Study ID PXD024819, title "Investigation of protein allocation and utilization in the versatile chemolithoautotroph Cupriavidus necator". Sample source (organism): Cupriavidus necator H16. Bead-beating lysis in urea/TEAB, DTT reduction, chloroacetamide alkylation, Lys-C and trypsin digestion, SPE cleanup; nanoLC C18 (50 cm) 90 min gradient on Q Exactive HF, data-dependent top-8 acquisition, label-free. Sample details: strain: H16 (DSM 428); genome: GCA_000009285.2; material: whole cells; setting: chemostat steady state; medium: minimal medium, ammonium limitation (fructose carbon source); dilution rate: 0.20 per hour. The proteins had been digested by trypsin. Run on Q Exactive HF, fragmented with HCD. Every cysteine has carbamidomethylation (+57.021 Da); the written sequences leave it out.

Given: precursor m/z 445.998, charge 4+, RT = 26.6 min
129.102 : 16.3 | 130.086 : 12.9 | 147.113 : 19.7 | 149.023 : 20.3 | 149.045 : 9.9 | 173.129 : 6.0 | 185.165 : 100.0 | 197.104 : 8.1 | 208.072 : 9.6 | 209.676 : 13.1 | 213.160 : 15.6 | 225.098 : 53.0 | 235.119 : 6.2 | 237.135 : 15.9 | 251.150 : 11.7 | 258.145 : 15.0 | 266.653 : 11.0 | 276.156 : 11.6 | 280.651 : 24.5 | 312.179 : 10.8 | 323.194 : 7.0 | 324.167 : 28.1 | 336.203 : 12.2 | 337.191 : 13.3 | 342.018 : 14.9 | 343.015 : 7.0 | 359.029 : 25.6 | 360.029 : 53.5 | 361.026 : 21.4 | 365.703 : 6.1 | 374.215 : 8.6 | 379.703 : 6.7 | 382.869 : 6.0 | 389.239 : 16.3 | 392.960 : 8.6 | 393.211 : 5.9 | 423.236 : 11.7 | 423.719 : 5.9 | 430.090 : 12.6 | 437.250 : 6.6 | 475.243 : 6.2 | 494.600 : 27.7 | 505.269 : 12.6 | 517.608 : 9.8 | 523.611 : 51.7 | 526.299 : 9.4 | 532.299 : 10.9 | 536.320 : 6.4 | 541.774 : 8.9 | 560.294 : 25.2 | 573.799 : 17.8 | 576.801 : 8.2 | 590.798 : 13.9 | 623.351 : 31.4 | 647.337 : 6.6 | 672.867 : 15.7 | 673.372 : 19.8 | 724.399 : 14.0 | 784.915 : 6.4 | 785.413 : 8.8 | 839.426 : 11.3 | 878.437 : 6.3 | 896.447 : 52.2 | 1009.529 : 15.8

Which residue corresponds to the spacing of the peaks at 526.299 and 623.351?
The gap comes to 97.052. The residue that fits is proline (P), residue mass 97.053.

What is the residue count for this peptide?
It has 16 residues.

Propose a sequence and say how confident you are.
VISHVVHLGDTPHLEK, probability 0.99

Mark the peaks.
[(185.165, "a2"), (225.098, "internal-SH"), (896.447, "y8"), (523.611, "y14^3+"), (623.351, "y5"), (324.167, "internal-SHV"), (494.600, "y13^3+"), (673.372, "y12^2+ M+1"), (147.113, "y1"), (573.799, "y10^2+"), (129.102, "y1-H2O"), (389.239, "y3"), (237.135, "internal-HV"), (1009.529, "y9"), (672.867, "y12^2+"), (213.160, "b2"), (258.145, "y2-H2O"), (724.399, "y6"), (130.086, "y1-NH3"), (505.269, "y9^2+"), (336.203, "internal-HVV"), (423.236, "internal-SHVV"), (251.150, "internal-HL"), (276.156, "y2"), (839.426, "y7"), (312.179, "y5^2+"), (526.299, "y4"), (785.413, "y14^2+ M+1"), (392.960, "y14^4+"), (197.104, "internal-SH-CO"), (437.250, "b4"), (784.915, "y14^2+"), (536.320, "b5"), (878.437, "y8-H2O"), (235.119, "internal-PH"), (382.869, "y10^3+"), (393.211, "y14^4+ M+1")]